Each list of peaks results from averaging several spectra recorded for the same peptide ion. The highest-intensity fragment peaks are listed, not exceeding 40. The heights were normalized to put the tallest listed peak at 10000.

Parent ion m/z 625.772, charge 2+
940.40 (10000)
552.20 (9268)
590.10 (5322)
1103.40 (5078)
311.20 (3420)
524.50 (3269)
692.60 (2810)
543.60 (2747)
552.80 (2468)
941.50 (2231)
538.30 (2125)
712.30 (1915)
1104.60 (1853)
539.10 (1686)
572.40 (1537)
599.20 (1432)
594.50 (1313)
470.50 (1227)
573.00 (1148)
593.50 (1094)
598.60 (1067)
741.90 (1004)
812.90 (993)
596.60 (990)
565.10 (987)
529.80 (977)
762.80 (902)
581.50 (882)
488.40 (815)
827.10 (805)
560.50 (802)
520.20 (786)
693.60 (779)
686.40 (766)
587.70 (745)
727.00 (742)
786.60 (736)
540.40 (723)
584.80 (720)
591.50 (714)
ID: AHNEIM[Oxidation]DLYE
ID confidence: very high
Formula: C53H79N13O20S | Source protein: Putative alanine aminotransferase (alt1, Q10334) | Species: Schizosaccharomyces pombe
Peaks accounted for:
* 940.40 = b_8+
* 552.20 = b_9++
* 590.10 = y_9++
* 1103.40 = b_9+
* 311.20 = y_2+
* 941.50 = b_8+ 13C
* 712.30 = b_6+
* 1104.60 = b_9+ 13C
* 565.10 = b_5+
* 827.10 = b_7+
* 686.40 = y_5+

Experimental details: This one is from Schizosaccharomyces pombe. The data were collected using CID fragmentation. Fragment masses are of low resolution, good to about 0.5 m/z.